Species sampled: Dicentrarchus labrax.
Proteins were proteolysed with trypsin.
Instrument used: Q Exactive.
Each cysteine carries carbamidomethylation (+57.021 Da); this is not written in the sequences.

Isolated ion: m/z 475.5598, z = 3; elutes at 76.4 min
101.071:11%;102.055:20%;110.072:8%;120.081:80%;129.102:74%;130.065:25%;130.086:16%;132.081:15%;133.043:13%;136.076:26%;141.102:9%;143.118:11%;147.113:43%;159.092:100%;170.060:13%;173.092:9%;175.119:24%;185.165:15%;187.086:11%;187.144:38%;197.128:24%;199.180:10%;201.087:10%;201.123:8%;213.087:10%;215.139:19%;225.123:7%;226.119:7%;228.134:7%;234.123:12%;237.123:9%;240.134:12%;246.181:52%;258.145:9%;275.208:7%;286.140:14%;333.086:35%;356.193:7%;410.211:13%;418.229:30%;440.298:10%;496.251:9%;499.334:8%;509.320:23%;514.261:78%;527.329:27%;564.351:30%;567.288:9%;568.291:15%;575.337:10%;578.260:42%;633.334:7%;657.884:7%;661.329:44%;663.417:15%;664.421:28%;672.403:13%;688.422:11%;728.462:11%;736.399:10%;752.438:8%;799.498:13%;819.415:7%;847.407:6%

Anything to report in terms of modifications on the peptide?
No modifications to list.

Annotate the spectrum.
a1 (102.055) | immonium F (120.081) | y1-H2O (129.102) | y1-NH3 (130.086) | immonium C(cam) (133.043) | y1 (147.113) | immonium W (159.092) | y2 (246.181) | int. CGD (333.086) | y4 (418.229) | b4-H2O (496.251) | b4 (514.261) | y5 (578.260) | a5 (633.334) | b5 (661.329) | a6 (819.415) | b6 (847.407)

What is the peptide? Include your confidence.
ERLDFWCGDVK - 99%

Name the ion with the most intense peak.
The ion at m/z 159.092 is immonium W, corresponding to the immonium ion of tryptophan.

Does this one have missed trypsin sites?
No cut occurred after R2, so the count is 1.